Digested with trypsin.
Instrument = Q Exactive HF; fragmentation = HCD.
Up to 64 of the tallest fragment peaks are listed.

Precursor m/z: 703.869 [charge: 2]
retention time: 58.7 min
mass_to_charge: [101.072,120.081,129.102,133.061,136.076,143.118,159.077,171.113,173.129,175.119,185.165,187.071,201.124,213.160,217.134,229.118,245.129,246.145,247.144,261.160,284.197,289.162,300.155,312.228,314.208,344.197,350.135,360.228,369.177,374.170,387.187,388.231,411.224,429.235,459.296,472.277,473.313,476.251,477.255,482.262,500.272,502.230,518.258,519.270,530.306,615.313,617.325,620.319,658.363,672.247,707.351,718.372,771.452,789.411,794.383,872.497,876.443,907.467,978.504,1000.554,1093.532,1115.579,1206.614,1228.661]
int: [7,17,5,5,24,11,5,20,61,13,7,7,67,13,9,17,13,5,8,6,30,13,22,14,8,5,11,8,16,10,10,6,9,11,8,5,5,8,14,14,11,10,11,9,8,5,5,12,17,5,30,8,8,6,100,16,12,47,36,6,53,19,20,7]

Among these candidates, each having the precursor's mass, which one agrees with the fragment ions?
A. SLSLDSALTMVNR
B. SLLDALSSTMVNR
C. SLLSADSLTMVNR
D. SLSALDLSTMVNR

B, peptide SLLDALSSTMVNR.

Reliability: 0.99
Matched peaks: y1+ = 175.119, y2+ = 289.162, y3+ = 388.231, y4+ = 519.270, y5+ = 620.319, y6+ = 707.351, y7+ = 794.383, y8+ = 907.467, y9+ = 978.504, y10+ = 1093.532, y11+ = 1206.614, b2+ = 201.124, b3+ = 314.208, b4+ = 429.235, b5+ = 500.272, b4-H2O+ = 411.224, b5-H2O+ = 482.262, a2+ = 173.129, a5+ = 472.277, DA-CO internal = 159.077, DA internal = 187.071, LD internal = 229.118, LDA internal = 300.155, DALS internal = 387.187